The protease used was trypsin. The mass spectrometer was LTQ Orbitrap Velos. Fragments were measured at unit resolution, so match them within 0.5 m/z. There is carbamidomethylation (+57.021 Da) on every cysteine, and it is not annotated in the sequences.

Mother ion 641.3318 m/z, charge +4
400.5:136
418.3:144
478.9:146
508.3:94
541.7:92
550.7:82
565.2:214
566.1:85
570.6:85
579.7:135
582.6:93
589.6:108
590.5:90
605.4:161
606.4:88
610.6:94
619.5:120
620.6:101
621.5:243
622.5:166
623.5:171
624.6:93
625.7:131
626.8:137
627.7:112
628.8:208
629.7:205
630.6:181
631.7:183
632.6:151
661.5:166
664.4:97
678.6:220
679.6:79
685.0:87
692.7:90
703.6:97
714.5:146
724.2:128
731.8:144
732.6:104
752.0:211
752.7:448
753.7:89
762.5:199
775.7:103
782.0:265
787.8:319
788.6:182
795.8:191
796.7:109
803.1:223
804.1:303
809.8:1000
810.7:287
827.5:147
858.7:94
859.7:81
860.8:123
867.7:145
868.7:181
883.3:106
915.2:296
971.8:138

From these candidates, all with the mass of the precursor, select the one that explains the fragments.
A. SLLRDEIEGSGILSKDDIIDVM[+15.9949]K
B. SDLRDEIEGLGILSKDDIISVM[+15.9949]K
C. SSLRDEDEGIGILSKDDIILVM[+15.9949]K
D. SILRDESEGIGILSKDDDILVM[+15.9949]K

A (SLLRDEIEGSGILSKDDIIDVM[+15.9949]K). b and y ions matched to peaks: 19 for A, 9 for B, 10 for C and 13 for D.

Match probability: 0.99
Annotation:
mz,ion
478.9,b8²⁺
508.3,y4
621.5,y5
703.6,y12²⁺
714.5,b6
775.7,y14²⁺
804.1,y15²⁺
827.5,b7
868.7,y16²⁺
915.2,b17²⁺
971.8,b18²⁺